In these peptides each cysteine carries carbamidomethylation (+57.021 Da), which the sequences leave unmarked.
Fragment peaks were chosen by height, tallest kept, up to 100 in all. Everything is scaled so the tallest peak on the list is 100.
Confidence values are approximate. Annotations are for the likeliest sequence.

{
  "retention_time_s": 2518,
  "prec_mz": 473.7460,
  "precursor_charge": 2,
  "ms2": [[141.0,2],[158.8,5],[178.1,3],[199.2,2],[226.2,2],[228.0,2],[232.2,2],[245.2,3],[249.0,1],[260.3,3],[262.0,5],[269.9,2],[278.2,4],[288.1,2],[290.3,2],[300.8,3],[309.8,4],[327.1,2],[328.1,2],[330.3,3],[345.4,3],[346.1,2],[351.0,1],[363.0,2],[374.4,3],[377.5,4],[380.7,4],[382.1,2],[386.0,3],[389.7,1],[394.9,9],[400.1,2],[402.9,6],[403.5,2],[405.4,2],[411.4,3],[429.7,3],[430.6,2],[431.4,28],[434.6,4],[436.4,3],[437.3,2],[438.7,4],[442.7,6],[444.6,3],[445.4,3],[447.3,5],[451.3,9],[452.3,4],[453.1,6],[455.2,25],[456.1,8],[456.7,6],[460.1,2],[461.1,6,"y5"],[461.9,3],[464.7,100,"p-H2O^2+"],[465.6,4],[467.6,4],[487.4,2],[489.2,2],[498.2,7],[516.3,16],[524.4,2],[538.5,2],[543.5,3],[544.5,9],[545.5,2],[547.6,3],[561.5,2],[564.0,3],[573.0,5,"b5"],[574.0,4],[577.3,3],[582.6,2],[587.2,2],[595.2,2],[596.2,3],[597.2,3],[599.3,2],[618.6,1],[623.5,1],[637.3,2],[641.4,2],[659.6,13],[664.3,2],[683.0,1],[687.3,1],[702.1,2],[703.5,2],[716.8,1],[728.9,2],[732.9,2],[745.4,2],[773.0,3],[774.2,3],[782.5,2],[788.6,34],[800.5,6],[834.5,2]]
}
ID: EDQISGVAK, probability 65%

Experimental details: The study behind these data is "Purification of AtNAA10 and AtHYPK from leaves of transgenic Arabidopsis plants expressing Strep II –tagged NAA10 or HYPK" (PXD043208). The sample derives from Arabidopsis thaliana. Leaf proteins extracted in Tris buffer, Strep-Tactin XT affinity purification, biotin elution, SDS-PAGE whole-lane in-gel trypsin digestion; nanoLC C18 60 min gradient, Q Exactive HF data-dependent MS/MS, Proteome Discoverer Sequest HT. Sample conditions: material: leaf; time: 6 weeks after germination; medium: soil, short-day; extract: Strep-Tactin XT affinity pull-down eluate. Digestion: trypsin. Data were collected with CID fragmentation on Q Exactive HF. Expect fragment mass errors of up to 0.5 m/z.